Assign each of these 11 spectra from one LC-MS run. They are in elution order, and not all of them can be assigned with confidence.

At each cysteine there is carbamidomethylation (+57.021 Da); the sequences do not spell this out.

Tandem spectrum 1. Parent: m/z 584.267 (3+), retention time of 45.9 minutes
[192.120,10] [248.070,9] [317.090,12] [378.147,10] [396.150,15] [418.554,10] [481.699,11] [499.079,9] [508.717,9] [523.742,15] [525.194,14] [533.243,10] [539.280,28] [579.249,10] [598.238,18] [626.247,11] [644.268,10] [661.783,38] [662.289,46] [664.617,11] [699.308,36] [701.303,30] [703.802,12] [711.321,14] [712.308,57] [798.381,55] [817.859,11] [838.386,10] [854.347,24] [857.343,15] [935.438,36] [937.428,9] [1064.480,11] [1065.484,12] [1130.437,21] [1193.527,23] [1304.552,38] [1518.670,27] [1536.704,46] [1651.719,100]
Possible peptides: {"VDLTEEEHVCSSAFK": "almost certain"}
Elemental formula: C74H115N19O28S
What each peak is: CS internal (248.070), EEH internal (396.150), y9-H2O^2+ (523.742), EEEH internal (525.194), y5 (539.280), y11^2+ (661.783), y11^2+ 13C (662.289), y6 (699.308), y12-NH3^2+ (703.802), y12^2+ (712.308), y7 (798.381), y14-NH3^2+ (817.859), y8 (935.438), y9 (1064.480), y9 13C (1065.484), y10 (1193.527), y11-H2O (1304.552), y13-H2O (1518.670), y13 (1536.704), y14 (1651.719)

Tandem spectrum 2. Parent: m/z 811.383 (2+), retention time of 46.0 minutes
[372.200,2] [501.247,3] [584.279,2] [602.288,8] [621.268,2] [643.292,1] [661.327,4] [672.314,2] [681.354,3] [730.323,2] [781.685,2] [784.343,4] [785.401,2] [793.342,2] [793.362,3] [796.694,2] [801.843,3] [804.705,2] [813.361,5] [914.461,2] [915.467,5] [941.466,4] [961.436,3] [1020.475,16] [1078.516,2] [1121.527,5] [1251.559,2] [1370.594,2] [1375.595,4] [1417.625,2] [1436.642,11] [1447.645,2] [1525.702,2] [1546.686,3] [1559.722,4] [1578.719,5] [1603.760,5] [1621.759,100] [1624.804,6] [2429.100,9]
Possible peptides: {"GKWETPFDHEFTK": "highly likely"}
Elemental formula: C76H104N18O22; Protein: Thyroxine-binding globulin (LOC116062600, A0A8D0DAN3)
What each peak is: b3 (372.200), b4 (501.247), b5-H2O (584.279), b5 (602.288), y5 (661.327), b8 (961.436), y8 (1020.475), y9 (1121.527), y11 (1436.642), precursor (1621.759)

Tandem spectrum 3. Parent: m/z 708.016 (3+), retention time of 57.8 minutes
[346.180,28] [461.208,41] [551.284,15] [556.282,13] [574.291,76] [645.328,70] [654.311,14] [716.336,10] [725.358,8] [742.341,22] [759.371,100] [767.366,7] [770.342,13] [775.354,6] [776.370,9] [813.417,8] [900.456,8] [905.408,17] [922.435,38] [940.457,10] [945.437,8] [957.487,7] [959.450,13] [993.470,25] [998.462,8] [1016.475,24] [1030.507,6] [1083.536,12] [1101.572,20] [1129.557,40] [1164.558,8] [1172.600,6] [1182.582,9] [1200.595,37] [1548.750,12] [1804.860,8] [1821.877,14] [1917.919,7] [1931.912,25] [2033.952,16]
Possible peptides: {"ATQSSLHSFGLAYNAIDGNR": "almost certain"}
Elemental formula: C91H140N28O31
What each peak is: y3 (346.180), y4 (461.208), y5-H2O (556.282), y5 (574.291), y6 (645.328), b7 (725.358), y7-NH3 (742.341), y7 (759.371), y8-NH3 (905.408), y8 (922.435), b9 (959.450), y9 (993.470), b10-H2O (998.462), b10 (1016.475), b11 (1129.557), a12 (1172.600), b12-H2O (1182.582), b12 (1200.595), y17-NH3 (1804.860), y17 (1821.877), y18-H2O (1931.912), y19-NH3 (2033.952)

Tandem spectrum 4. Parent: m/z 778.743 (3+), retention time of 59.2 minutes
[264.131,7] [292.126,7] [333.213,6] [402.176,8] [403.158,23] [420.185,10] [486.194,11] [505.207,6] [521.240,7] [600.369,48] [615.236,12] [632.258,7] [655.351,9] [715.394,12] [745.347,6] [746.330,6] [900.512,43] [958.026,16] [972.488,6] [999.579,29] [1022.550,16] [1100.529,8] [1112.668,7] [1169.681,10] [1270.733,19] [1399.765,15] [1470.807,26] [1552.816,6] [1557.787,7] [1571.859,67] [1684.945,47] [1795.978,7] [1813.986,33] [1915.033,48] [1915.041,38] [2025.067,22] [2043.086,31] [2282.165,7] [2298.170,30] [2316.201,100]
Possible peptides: {"QYQTEITAETGLVGKDPAVSVK": "almost certain"}
Elemental formula: C102H168N26O36
What each peak is: a2 (264.131), b2 (292.126), y3 (333.213), b3-H2O (402.176), b3-NH3 (403.158), b3 (420.185), b4 (521.240), y6 (600.369), b5-H2O (632.258), y7 (715.394), b6-H2O (745.347), b6-NH3 (746.330), y9 (900.512), y19^2+ (958.026), y10 (999.579), y11 (1112.668), y12 (1169.681), y13 (1270.733), y14 (1399.765), y15 (1470.807), y16 (1571.859), y17 (1684.945), y18-H2O (1795.978), y18 (1813.986), y19 (1915.041), y20-H2O (2025.067), y20 (2043.086)

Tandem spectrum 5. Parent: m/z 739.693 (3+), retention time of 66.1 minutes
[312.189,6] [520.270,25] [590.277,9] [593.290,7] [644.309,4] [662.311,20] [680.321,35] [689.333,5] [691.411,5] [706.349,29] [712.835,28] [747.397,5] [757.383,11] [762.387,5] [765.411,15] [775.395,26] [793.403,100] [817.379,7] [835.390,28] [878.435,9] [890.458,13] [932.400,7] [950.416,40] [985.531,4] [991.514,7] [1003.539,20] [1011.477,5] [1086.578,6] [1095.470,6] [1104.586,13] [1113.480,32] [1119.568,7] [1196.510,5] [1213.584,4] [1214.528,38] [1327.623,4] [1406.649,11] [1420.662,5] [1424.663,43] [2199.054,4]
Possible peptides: {"KEFSTSIPITYDEWSQGTK": "almost certain"}
Elemental formula: C100H149N23O34
What each peak is: PIT internal (312.189), y5 (520.270), PITYD internal (590.277), b5 (593.290), b6-H2O (662.311), b6 (680.321), y6 (706.349), y12^2+ (712.835), a7 (765.411), b7-H2O (775.395), b7 (793.403), y7-H2O (817.379), y7 (835.390), b8 (890.458), y8-H2O (932.400), y8 (950.416), b9-H2O (985.531), b9 (1003.539), b10-H2O (1086.578), y9-H2O (1095.470), b10 (1104.586), y9 (1113.480), y10-H2O (1196.510), y10 (1214.528), y12-H2O (1406.649), y12 (1424.663)

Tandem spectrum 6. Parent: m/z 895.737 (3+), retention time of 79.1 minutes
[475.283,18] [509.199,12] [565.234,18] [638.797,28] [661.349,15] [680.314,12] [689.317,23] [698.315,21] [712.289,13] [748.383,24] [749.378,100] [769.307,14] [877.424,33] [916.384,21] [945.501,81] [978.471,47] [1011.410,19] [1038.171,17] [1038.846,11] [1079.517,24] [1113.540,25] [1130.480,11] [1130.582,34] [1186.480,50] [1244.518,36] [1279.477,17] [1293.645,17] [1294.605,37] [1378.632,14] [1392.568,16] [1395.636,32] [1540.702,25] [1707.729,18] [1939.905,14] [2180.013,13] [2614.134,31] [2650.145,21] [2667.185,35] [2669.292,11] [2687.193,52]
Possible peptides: {"QSYFADGFNVDFSQTTESADTINK": "highly likely"}
Elemental formula: C117H169N29O44; Protein: Thyroxine-binding globulin (LOC116057271, A0A8D0AQL3)
What each peak is: y4 (475.283), b4-NH3 (509.199), y12-H2O^2+ (638.797), y6 (661.349), b6 (712.289), y7 (748.383), b7 (769.307), y8 (877.424), b8 (916.384), y9 (978.471), y10 (1079.517), b11 (1244.518), y12 (1294.605), b15 (1707.729)

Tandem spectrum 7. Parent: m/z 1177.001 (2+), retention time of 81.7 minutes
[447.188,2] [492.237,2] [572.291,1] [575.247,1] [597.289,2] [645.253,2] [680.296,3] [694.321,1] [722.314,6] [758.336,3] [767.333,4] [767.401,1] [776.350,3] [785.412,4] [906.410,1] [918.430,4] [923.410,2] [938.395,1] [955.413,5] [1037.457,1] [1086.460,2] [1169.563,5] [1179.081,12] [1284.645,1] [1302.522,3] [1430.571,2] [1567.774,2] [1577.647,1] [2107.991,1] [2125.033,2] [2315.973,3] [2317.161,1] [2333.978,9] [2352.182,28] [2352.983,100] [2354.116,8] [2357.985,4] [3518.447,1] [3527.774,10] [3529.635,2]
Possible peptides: {"EM(ox)GLTDLFQESGDFSGMTSER": "highly likely"}
Elemental formula: C97H149N25O39S2; Protein: Serpin peptidase inhibitor, clade D (heparin cofactor), member 1 (serpind1, A0A8C9XFF1)
What each peak is: b4 (447.188), y4 (492.237), b6-H2O (645.253), y6 (680.296), b7-H2O (758.336), y7 (767.333), b7 (776.350), b8 (923.410), y10 (1086.460), y12 (1302.522), y13 (1430.571), y14 (1577.647), precursor (2352.983)

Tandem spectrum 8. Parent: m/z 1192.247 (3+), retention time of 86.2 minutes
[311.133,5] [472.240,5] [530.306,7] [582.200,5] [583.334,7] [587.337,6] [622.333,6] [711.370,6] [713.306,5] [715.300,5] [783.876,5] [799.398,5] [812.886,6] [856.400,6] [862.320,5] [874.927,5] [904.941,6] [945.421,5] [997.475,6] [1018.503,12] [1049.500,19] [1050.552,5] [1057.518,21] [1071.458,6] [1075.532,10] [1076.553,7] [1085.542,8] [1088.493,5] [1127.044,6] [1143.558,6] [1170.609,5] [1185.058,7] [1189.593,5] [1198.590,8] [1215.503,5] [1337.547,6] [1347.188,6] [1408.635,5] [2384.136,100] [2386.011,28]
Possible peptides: {"VSHQAVLSVDETGTEAAAVSTIEVMPMSM(ox)PETIK": "less likely", "VSHQAVLSVDETGTEAAAVSTIEVMPM(ox)SMPETIK": "less likely"}
What each peak is for the first candidate: y5 (587.337), b6 (622.333), b16^2+ (812.886), b18-H2O^2+ (874.927), y16^2+ (904.941), b21-H2O^2+ (1018.503), y9 (1049.500), b22-NH3^2+ (1075.532), b24-NH3^2+ (1189.593), y12 (1408.635)

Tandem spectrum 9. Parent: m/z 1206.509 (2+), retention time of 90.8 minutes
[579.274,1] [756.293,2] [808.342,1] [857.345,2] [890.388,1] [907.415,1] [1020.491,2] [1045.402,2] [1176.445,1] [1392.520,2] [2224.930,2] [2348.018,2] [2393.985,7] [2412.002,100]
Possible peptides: {"TSYNLNDVLSEMGMTDM(ox)FGDR": "highly likely"}
Elemental formula: C99H154N26O38S3
What each peak is: b5 (579.274), y6 (756.293), b7 (808.342), y7 (857.345), b8-NH3 (890.388), b8 (907.415), b9 (1020.491), y9 (1045.402), y10 (1176.445), y12 (1392.520), precursor (2412.002)

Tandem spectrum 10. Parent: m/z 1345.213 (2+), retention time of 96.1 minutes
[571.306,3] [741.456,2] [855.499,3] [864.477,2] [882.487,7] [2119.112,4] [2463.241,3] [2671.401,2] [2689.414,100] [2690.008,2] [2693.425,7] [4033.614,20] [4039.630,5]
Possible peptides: {"LISQEPTLPSDFM(ox)FVINPVTGVIR": "about even"}
What each peak is: b5 (571.306), y7 (741.456), y8 (855.499), b8-H2O (864.477), b8 (882.487), y19 (2119.112), y22 (2463.241), precursor (2689.414)

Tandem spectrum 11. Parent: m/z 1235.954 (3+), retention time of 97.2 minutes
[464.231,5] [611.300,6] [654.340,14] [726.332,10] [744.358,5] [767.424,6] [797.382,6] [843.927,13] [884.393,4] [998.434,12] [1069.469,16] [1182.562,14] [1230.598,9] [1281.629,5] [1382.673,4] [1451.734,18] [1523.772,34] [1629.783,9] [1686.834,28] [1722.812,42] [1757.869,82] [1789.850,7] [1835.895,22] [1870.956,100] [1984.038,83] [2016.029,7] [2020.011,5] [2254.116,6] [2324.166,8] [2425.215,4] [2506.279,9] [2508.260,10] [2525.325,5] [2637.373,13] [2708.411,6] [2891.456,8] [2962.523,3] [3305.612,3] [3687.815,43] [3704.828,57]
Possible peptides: {"LTVSPDMAPDVQVVAYAILPNETVIANSADFSTEK": "almost certain"}
Elemental formula: C164H261N39O56S; Protein: Alpha-2-macroglobulin (LOC116038995, A0A8C9X650)
What each peak is: y4 (464.231), y5 (611.300), PNETVI internal (654.340), y6 (726.332), b7 (744.358), y8 (884.393), y9 (998.434), y10 (1069.469), y11 (1182.562), y12 (1281.629), y13 (1382.673), b15 (1523.772), b16 (1686.834), y16 (1722.812), b17 (1757.869), y17 (1835.895), b18 (1870.956), b19 (1984.038), y19 (2020.011), y21 (2254.116), b22 (2324.166), b23 (2425.215), b24-H2O (2506.279), b25 (2637.373), b26 (2708.411), y27 (2891.456), y31 (3305.612)

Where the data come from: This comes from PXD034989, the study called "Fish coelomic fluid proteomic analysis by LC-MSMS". Protease: trypsin. MS instrument: timsTOF Pro.